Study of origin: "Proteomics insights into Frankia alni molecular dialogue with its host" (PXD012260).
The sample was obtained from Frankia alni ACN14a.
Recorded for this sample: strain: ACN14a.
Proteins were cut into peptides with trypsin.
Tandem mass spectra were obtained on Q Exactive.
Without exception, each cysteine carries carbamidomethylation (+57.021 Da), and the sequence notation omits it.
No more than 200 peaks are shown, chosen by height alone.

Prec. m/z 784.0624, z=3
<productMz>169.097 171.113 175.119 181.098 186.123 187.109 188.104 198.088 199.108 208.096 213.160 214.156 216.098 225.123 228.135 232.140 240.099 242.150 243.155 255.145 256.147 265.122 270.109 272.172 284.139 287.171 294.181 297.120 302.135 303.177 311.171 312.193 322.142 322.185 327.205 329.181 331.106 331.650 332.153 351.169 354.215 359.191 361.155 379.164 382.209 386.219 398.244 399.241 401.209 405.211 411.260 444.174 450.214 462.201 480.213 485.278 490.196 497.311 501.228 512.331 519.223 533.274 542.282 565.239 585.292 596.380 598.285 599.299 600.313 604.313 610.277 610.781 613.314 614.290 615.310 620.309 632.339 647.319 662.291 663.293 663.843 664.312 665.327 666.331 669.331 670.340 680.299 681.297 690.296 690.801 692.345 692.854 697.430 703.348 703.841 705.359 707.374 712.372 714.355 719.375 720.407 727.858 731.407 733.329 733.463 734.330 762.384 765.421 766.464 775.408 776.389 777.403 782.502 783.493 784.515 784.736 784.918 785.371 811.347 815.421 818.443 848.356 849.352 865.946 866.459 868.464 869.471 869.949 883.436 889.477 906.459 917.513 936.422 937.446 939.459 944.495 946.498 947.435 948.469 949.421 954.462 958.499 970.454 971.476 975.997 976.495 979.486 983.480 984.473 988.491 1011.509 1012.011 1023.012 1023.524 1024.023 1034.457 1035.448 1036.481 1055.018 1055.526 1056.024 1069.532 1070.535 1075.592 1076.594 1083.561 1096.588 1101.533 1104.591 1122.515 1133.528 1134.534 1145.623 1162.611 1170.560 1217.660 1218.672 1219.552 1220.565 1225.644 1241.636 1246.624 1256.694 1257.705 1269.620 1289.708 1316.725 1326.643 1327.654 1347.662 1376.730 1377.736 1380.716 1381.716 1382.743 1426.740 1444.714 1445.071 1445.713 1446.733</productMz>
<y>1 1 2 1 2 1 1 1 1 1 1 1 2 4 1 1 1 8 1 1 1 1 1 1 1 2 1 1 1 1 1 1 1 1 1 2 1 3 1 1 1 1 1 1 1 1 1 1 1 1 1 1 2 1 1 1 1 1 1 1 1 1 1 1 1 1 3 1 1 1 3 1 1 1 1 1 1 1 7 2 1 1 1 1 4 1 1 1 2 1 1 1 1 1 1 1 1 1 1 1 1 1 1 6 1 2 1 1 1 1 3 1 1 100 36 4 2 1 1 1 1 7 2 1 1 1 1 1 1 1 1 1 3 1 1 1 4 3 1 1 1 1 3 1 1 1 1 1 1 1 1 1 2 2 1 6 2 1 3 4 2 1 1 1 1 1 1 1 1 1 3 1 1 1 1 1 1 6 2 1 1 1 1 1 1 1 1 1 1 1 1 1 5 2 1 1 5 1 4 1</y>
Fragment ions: 175.12 [y1]; 232.14 [y2]; 303.18 [y3]; 450.21 [y4]; 565.24 [y5]; 662.29 [y6]; 331.65 [y6²⁺]; 733.33 [y7]; 848.36 [y8]; 947.44 [y9]; 1034.46 [y10]; 1133.53 [y11]; 1246.62 [y12]; 1347.66 [y13]; 1444.71 [y14]; 815.42 [y16²⁺]; 865.95 [y17²⁺]; 976.00 [y19²⁺]; 1011.51 [y20²⁺]; 1055.02 [y21²⁺]; 242.15 [b2]; 329.18 [b3]; 620.31 [b6]; 906.46 [b9]; 1217.66 [b12]; 1316.73 [b13]; 669.33 [y7-CH4SO]; 970.45 [y10-CH4SO]; 1069.53 [y11-CH4SO]; 665.33 [y13-H2O²⁺]; 1380.72 [y14-CH4SO]; 714.36 [y14-NH3²⁺]; 225.12 [b2-NH3]; 311.17 [b3-H2O]; 382.21 [b4-H2O]; 703.35 [b7-H2O]; 214.16 [a2]; 169.10 [AP internal]; 171.11 [PT-CO internal]; 181.10 [PT-H2O internal]; 186.12 [GK internal]; 187.11 [VS internal]; 188.10 [QS-CO internal]; 198.09 [QS-H2O internal]; 199.11 [PT internal]; 213.16 [IV internal]; 216.10 [QS internal]; 287.17 [TGK internal]; 294.18 [PTI-H2O internal]; 302.14 [SVD internal]; 312.19 [PTI internal]; 322.14 [GYT internal]; 327.21 [KPT internal]; 379.16 [SAGY internal]; 411.26 [PTIV internal]; 243.16 [b2 13C]; 332.15 [y6²⁺ 13C]; 663.29 [y6 13C]; 670.34 [y7-CH4SO 13C]; 734.33 [y7 13C]; 976.50 [y19²⁺ 13C]; 1012.01 [y20²⁺ 13C]; 1055.53 [y21²⁺ 13C]; 1056.02 [y21²⁺ 13C2]; 1070.54 [y11-CH4SO 13C]; 1134.53 [y11 13C]; 1218.67 [b12 13C]; 1381.72 [y14-CH4SO 13C]; 1445.71 [y14 13C]
Putative peptide: LQSAGYTGKPTIVSVDAPDM(ox)AGR
Reliability: 0.99
Modifications: oxidation on M20; Chemical formula: C100H164N28O35S; Monoisotopic mass: 2349.1635 Da; Mass error: +0.8 ppm; Matched intensity: 33%; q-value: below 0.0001; Measured neutral mass: 2349.165 Da; Order taken from the database: L1-Q2, G5-Y6, G8-K9
Probable second peptide in the scan: IRGGDDPLDGSSVHPESYPVVR, charge 3, m/z 784.73; its peaks: 614.29 [b6]; 720.41 [y6]; 939.46 [b9]; 946.50 [y8]; 1083.56 [y9]